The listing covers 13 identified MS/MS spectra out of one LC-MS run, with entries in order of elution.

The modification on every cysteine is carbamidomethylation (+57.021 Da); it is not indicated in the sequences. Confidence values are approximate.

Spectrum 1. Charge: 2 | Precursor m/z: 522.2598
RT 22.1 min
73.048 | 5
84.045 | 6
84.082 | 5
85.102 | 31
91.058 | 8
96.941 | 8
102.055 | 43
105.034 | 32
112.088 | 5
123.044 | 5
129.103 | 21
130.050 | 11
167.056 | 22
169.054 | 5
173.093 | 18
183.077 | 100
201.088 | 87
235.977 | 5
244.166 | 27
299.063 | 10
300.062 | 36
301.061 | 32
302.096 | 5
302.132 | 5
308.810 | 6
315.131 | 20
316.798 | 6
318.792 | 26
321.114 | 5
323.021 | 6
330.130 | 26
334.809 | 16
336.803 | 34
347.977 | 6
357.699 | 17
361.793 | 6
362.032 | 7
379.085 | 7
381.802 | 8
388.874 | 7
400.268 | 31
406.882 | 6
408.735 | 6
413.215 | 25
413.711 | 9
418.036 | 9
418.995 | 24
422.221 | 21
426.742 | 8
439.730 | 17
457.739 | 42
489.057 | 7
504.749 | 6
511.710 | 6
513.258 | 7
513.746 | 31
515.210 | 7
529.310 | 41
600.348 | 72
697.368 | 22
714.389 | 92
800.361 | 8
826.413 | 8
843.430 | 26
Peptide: [Acetyl]-SAENAERPK
Estimated confidence: confident, 99%
Elemental formula: C42H70N14O17 | Precursor error: +0.7 ppm | Order taken from the database: P8-K9
Ions assigned:
- y2, 244.166
- y3, 400.268
- y4, 529.310
- y5, 600.348
- y6, 714.389
- y6^2, 357.699
- y7, 843.430
- y7^2, 422.221
- y8^2, 457.739
- b1, 130.050
- b2, 201.088
- b3, 330.130
- b5, 515.210
- b7, 800.361
- y1-H2O, 129.103
- y6-NH3, 697.368
- y7-NH3, 826.413
- y7-H2O^2, 413.215
- y7-NH3^2, 413.711
- b2-H2O, 183.077
- a1, 102.055
- a2, 173.093
- a3, 302.132
- prec-H2O^2, 513.258
- prec-NH3^2, 513.746
- int(AEN), 315.131
- imm. E-H2O, 84.045
- imm. K-NH3, 84.082
- imm. R-NH3, 112.088

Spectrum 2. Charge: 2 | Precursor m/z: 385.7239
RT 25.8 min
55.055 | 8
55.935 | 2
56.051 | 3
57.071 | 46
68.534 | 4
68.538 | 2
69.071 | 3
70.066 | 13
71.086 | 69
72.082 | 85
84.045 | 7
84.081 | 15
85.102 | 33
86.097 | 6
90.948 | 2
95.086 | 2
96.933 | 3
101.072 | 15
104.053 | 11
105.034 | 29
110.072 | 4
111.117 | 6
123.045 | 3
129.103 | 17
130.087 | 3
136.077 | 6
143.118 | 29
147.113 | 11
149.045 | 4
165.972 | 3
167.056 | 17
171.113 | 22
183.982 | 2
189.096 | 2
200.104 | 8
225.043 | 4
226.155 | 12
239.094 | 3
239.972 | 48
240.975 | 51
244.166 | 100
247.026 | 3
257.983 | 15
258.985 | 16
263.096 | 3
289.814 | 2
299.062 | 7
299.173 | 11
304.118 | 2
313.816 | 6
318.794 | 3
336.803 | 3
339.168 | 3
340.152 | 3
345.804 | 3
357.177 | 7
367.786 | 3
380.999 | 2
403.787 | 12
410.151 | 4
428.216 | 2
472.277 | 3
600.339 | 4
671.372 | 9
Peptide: VAQIDPK
Estimated confidence: probable, 95%
Elemental formula: C34H59N9O11 | Precursor error: -0.2 ppm | Order taken from the database: I4-D5
Ions assigned:
- y1, 147.113
- y2, 244.166
- y4, 472.277
- y5, 600.339
- y6, 671.372
- b2, 171.113
- b3, 299.173
- y1-H2O, 129.103
- y1-NH3, 130.087
- y2-H2O, 226.155
- a2, 143.118
- int(QID), 357.177
- int(AQID), 428.216
- imm. P, 70.066
- imm. V, 72.082
- imm. Q-NH3, 84.045
- imm. K-NH3, 84.081
- imm. L/I, 86.097
- imm. Q, 101.072

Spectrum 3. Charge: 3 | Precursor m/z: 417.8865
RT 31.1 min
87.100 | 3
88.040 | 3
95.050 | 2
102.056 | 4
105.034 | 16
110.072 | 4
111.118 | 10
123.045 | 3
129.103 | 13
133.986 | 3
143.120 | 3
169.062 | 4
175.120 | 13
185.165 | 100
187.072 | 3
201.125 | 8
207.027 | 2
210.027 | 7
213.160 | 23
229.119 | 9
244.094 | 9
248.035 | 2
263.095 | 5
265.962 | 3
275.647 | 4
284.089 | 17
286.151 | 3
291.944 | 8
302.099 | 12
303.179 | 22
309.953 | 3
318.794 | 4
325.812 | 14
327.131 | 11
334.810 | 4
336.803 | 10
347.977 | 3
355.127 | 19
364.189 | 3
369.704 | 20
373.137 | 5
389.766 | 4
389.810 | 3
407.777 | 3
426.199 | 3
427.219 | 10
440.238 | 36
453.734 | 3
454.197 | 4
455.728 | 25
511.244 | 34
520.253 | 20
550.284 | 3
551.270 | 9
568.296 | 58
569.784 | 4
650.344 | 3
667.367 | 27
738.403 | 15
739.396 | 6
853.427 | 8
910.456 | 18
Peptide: LVEGDAVQHQR
Estimated confidence: confident, 99%
Elemental formula: C52H86N18O18 | Precursor error: +0.7 ppm | Order taken from the database: none
Ions assigned:
- y1, 175.120
- y2, 303.179
- y3, 440.238
- y4, 568.296
- y5, 667.367
- y6, 738.403
- y6^2, 369.704
- y7, 853.427
- y7^2, 427.219
- y8, 910.456
- y8^2, 455.728
- y9^2, 520.253
- y10^2, 569.784
- b2, 213.160
- y2-NH3, 286.151
- y4-H2O, 550.284
- y4-NH3, 551.270
- y5-NH3, 650.344
- y9-H2O^2, 511.244
- a2, 185.165
- int(EG-H2O), 169.062
- int(EG), 187.072
- int(VE-CO), 201.125
- int(VE), 229.119
- int(GDA), 244.094
- int(EGD-H2O), 284.089
- int(EGD), 302.099
- int(EGDA), 373.137
- imm. D, 88.040
- imm. E, 102.056
- imm. H, 110.072

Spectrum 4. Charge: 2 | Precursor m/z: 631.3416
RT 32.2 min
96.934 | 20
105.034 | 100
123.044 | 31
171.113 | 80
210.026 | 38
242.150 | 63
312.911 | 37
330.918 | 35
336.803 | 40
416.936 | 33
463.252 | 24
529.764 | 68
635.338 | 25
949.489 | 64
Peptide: VAAAGSAVTAQSTK
Estimated confidence: probable, 90%
Elemental formula: C52H92N16O20 | Precursor error: +1.0 ppm | Order taken from the database: V1-A2, G5-V8, T9-A10, Q11-K14
Ions assigned:
- y4, 463.252
- y6, 635.338
- y10, 949.489
- b2, 171.113
- b3, 242.150

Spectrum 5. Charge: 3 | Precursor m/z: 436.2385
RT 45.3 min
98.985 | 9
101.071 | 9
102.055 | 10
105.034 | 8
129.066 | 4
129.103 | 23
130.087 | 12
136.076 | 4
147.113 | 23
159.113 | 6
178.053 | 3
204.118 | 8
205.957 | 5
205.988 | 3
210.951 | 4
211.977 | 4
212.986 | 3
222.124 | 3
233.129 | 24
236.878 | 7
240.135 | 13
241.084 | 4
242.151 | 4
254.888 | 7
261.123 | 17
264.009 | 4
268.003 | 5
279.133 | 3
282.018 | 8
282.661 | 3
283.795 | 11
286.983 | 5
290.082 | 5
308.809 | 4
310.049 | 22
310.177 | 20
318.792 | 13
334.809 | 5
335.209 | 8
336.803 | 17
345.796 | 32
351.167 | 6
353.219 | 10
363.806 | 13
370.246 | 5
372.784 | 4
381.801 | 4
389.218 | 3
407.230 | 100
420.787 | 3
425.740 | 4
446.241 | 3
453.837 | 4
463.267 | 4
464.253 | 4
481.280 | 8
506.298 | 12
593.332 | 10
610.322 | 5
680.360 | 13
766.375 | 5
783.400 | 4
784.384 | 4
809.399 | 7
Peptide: QKLQESSVPYK
Estimated confidence: confident, 99%
Elemental formula: C58H95N15O19 | Precursor error: +0.6 ppm | Order taken from the database: Q1-L3
Ions assigned:
- y1, 147.113
- y2, 310.177
- y3, 407.230
- y3^2, 204.118
- y4, 506.298
- y5, 593.332
- y6, 680.360
- y7, 809.399
- b3, 370.246
- y1-H2O, 129.103
- y1-NH3, 130.087
- y3-H2O, 389.218
- b2-NH3, 240.135
- b3-NH3, 353.219
- b4-NH3, 481.280
- b5-NH3, 610.322
- b7-H2O, 783.400
- b7-NH3, 784.384
- a1, 101.071
- int(PY-CO), 233.129
- int(LQ), 242.151
- int(PY), 261.123
- imm. E, 102.055
- imm. Y, 136.076

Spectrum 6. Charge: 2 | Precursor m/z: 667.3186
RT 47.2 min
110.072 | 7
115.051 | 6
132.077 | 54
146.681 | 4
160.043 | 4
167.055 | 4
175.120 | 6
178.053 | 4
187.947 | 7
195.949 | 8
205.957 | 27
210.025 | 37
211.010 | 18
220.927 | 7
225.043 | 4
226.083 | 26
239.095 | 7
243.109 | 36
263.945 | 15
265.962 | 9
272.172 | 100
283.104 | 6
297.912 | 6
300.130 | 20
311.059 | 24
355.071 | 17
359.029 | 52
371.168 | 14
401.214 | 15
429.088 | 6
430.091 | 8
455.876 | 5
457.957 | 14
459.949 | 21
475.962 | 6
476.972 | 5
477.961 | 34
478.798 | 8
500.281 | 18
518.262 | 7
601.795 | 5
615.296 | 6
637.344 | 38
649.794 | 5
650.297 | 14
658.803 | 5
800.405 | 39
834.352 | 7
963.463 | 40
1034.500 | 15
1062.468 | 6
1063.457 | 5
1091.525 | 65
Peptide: NQGAYYHVEPR
Estimated confidence: confident, 99%
Elemental formula: C59H84N18O18 | Precursor error: +1.2 ppm | Order taken from the database: N1-Q2
Ions assigned:
- y1, 175.120
- y2, 272.172
- y3, 401.214
- y4, 500.281
- y5, 637.344
- y6, 800.405
- y7, 963.463
- y8, 1034.500
- y9, 1091.525
- b2, 243.109
- b3, 300.130
- b4, 371.168
- b7, 834.352
- b9, 1062.468
- b2-NH3, 226.083
- b3-NH3, 283.104
- prec-NH3^2, 658.803
- imm. H, 110.072

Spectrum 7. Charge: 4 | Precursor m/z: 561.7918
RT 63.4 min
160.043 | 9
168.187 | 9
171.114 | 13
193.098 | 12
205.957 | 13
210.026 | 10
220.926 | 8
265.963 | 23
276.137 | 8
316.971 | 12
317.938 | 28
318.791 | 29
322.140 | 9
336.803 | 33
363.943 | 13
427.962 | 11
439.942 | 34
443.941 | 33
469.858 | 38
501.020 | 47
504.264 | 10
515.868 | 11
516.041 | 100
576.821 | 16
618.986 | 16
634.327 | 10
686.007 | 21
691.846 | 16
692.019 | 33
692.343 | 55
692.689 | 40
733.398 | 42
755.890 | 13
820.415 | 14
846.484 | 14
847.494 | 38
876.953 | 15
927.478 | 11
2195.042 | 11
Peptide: AVGYTLEKDDGVQQSGAPRPR
Estimated confidence: probable, 90%
Elemental formula: C95H154N30O33 | Precursor error: +3.8 ppm | Order taken from the database: A1-V2, G3-Y4, G11-R21
Ions assigned:
- y11^2, 576.821
- y12^2, 634.327
- y13^2, 691.846
- y14^2, 755.890
- y14^3, 504.264
- y15^2, 820.415
- y16^2, 876.953
- y17^2, 927.478
- y19^3, 692.019
- b2, 171.114

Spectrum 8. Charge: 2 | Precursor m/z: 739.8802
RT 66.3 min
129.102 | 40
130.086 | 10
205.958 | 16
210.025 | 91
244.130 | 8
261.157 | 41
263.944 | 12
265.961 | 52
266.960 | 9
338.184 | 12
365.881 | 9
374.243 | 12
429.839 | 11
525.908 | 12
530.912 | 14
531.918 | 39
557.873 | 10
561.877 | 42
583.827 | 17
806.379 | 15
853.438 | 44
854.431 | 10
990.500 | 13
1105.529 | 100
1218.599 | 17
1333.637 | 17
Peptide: GRVYESNLADLNK
Estimated confidence: probable, 90%
Elemental formula: C63H103N19O22 | Precursor error: -4.5 ppm | Order taken from the database: G1-N7, L8-A9, N12-K13
Ions assigned:
- y2, 261.157
- y3, 374.243
- b7, 806.379
- b9, 990.500
- b10, 1105.529
- b11, 1218.599
- y1-H2O, 129.102
- y1-NH3, 130.086
- y2-NH3, 244.130

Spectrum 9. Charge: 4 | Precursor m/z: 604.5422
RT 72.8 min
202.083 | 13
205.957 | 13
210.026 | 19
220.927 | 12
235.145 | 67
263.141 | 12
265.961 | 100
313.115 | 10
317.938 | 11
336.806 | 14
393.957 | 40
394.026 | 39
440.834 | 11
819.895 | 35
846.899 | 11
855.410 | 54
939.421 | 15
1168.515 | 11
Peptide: VYESNLADLNKTQGDDDAYRK
Estimated confidence: probable, 90%
Elemental formula: C102H159N29O39 | Precursor error: +1.9 ppm | Order taken from the database: V1-Y2, E3-L6, D8-K11, T12-Q13, G14-K21
Ions assigned:
- y8, 939.421
- y10, 1168.515
- y14^2, 819.895
- y15^2, 855.410
- b2, 263.141
- y15-NH3^2, 846.899
- a2, 235.145
- int(SN), 202.083

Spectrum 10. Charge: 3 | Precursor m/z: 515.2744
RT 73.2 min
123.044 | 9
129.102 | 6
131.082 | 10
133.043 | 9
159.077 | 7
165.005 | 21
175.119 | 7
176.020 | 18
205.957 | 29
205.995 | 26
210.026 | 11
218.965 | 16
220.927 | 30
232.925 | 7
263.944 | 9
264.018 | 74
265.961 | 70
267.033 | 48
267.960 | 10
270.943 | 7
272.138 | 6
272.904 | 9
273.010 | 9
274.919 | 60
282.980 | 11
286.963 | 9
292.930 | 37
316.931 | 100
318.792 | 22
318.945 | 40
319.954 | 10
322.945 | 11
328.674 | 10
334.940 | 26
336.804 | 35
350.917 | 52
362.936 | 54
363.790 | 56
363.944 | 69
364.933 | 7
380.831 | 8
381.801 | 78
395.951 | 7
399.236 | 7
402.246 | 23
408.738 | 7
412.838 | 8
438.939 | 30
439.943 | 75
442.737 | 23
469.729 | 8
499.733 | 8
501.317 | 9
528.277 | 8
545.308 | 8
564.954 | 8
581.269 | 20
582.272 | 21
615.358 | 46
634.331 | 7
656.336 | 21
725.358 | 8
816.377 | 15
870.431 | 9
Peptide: RLEEQCLNVINR
Estimated confidence: probable, 90%
Elemental formula: C63H110N22O21S | Precursor error: +5.0 ppm | Order taken from the database: R1-E3, I10-N11
Ions assigned:
- y1, 175.119
- y3, 402.246
- y4, 501.317
- y5, 615.358
- b3, 399.236
- b4, 528.277
- b5, 656.336
- b5^2, 328.674
- b6, 816.377
- y2-NH3, 272.138
- imm. C(cam), 133.043

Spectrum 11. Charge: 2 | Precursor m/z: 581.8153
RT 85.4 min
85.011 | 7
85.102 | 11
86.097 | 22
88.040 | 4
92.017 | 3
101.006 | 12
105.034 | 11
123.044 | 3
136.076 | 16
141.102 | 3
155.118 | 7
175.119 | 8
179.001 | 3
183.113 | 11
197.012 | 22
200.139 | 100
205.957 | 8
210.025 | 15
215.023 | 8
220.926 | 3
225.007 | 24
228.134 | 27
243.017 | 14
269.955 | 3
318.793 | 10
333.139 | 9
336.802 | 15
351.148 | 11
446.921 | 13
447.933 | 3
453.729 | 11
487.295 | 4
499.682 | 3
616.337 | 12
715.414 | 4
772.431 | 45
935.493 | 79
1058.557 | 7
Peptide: NIYGVENVVR
Estimated confidence: confident, 99%
Elemental formula: C51H83N15O16 | Precursor error: +1.6 ppm | Order taken from the database: N1-I2, N7-V9
Ions assigned:
- y1, 175.119
- y4, 487.295
- y5, 616.337
- y6, 715.414
- y7, 772.431
- y8, 935.493
- b2, 228.134
- a2, 200.139
- imm. L/I, 86.097
- imm. Y, 136.076

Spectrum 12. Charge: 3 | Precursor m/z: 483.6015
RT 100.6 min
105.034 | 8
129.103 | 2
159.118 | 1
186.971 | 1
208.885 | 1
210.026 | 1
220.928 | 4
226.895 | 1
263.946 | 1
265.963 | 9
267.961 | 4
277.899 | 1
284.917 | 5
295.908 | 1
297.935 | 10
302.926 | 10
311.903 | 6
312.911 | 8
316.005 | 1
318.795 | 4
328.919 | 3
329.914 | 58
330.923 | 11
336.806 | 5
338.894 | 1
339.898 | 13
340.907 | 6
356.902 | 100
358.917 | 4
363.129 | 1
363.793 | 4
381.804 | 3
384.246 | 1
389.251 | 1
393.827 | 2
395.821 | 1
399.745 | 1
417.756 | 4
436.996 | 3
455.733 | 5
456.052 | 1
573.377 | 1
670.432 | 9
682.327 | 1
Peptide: YKGFDAPPALTLR
Estimated confidence: probable, 90%
Elemental formula: C68H105N17O18 | Precursor error: +0.2 ppm | Order taken from the database: Y1-A6, A9-L10, T11-R13
Ions assigned:
- y3, 389.251
- y5, 573.377
- y6, 670.432
- y7^2, 384.246
- b6, 682.327

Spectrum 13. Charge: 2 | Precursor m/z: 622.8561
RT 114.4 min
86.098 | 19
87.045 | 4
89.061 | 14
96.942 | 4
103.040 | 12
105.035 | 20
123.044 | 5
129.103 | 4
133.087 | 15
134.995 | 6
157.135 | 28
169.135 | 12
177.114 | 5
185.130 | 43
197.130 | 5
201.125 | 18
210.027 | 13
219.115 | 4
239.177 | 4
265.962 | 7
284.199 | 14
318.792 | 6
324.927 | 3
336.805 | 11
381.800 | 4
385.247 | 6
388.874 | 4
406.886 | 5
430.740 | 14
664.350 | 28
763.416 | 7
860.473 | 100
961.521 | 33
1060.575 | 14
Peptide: ALVTPVSLMSAR
Estimated confidence: probable, 90%
Elemental formula: C54H97N15O16S | Precursor error: +1.4 ppm | Order taken from the database: A1-L2, S7-R12
Ions assigned:
- y6, 664.350
- y7, 763.416
- y8, 860.473
- y8^2, 430.740
- y9, 961.521
- b2, 185.130
- b3, 284.199
- b4, 385.247
- a2, 157.135
- int(PV-CO), 169.135
- int(PV), 197.130
- int(VT), 201.125
- imm. L/I, 86.098

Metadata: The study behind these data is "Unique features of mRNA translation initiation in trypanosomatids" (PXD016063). The study's record names Leishmania tarentolae and Trypanosoma cruzi strain CL Brener. The study determines the cryo-EM structure of the 43S pre-initiation complex from Trypanosoma cruzi and compares features with mammals. Mass spectrometry identified the protein composition of purified initiation complexes, including a kinetoplastid-specific DDX60-like helicase. Proteins precipitated with ammonium acetate in methanol, trypsin digested, analysed by nanoLC-MS/MS on a Q Exactive Plus with EASY-nLC 1000. Enzyme: trypsin.